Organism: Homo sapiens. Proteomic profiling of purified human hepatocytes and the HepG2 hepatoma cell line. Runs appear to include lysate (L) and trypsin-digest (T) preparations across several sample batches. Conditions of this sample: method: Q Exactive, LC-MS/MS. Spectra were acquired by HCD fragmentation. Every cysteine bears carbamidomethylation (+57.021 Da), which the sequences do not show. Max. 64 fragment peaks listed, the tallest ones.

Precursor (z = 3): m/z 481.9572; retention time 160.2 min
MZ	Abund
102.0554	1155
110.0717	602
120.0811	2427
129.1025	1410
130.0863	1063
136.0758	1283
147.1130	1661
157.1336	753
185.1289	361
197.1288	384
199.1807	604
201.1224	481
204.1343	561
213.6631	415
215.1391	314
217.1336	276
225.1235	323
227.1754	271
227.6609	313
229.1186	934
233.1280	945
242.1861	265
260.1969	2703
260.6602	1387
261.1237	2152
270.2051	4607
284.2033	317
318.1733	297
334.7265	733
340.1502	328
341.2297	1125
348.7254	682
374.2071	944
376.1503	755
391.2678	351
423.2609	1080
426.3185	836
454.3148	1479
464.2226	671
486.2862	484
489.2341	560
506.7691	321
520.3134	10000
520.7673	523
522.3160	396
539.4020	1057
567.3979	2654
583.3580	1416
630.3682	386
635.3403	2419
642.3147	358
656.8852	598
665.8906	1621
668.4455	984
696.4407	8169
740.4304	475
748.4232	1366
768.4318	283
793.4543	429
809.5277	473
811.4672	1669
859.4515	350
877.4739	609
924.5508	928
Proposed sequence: LARLLEIDPYLK
Confidence in the match: 99%
Modifications: none; Monoisotopic mass: 1442.8497 Da; Error: +0.0 ppm; Explained intensity: 76%; Bonds covered: 11 of 11
Explained peaks: 520.3134 [y4]; 696.4407 [b6]; 260.1969 [y2]; 567.3979 [b5]; 635.3403 [y5]; 261.1237 [internal-PY]; 147.1130 [y1]; 665.8906 [y11²⁺]; 454.3148 [b4]; 129.1025 [y1-H2O]; 260.6602 [y4²⁺]; 748.4232 [y6]; 136.0758 [imm Y]; 102.0554 [imm E]; 341.2297 [b3]; 423.2609 [y3]; 130.0863 [y1-NH3]; 539.4020 [a5]; 668.4455 [a6]; 233.1280 [internal-PY-CO]; 374.2071 [internal-PYL]; 229.1186 [internal-ID]; 924.5508 [b8]; 426.3185 [a4]; 376.1503 [internal-DPY]; 157.1336 [a2]; 348.7254 [b6²⁺]; 877.4739 [y7]; 199.1807 [internal-LL-CO]; 656.8852 [y11-H2O²⁺]; 489.2341 [internal-IDPY]; 201.1224 [internal-ID-CO]; 809.5277 [b7]; 630.3682 [y10²⁺]; 185.1289 [b2]; 859.4515 [y7-H2O]; 284.2033 [b5²⁺]; 227.6609 [b4²⁺]; 318.1733 [y5²⁺]; 227.1754 [internal-LL]; 242.1861 [y2-H2O]